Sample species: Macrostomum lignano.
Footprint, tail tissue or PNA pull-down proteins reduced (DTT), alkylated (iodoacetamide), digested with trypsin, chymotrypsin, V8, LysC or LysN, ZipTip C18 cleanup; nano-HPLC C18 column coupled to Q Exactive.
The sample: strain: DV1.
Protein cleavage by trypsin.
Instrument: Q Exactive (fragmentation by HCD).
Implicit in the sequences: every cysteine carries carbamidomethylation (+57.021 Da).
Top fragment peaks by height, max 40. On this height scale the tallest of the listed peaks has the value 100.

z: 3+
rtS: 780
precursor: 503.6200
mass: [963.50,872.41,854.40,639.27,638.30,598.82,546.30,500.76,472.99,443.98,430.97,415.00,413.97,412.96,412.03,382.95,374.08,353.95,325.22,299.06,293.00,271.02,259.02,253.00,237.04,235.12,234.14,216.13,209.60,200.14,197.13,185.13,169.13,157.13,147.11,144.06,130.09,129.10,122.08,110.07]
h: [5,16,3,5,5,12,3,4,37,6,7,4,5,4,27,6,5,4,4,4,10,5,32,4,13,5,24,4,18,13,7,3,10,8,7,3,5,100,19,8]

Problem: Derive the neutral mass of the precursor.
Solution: Subtract 1.00728 from the m/z and multiply the result by 3: 1507.838 Da.

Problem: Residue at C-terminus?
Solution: K, that is, lysine.

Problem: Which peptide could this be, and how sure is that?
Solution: LAKPVKPHTTSDSK
Chance of being right: 99%

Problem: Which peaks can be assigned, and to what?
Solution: 147.11 [y(1) +K] | 234.14 [y(2) +S] | 638.30 [y(6)] | 872.41 [y(8) +PH] | 500.76 [y(9)²⁺ +K] | 598.82 [y(11)²⁺ +PV] | 185.13 [b(2) +LA] | 129.10 [y(1)-H2O] | 130.09 [y(1)-NH3] | 216.13 [y(2)-H2O] | 209.60 [y(4)-H2O²⁺] | 854.40 [y(8)-H2O] | 197.13 [b(4)-NH3²⁺] | 157.13 [a(2)] | 325.22 [KPV internal] | 639.27 [PHTTSD internal] | 110.07 [imm(H)]

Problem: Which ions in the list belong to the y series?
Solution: y1, y2, y6, y8, y9 and y11.

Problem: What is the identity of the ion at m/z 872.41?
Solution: At m/z 872.41 the ion is y(8), which denotes the last 8 residues (PHTTSDSK), charge 1+.

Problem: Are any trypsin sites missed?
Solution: No missed sites.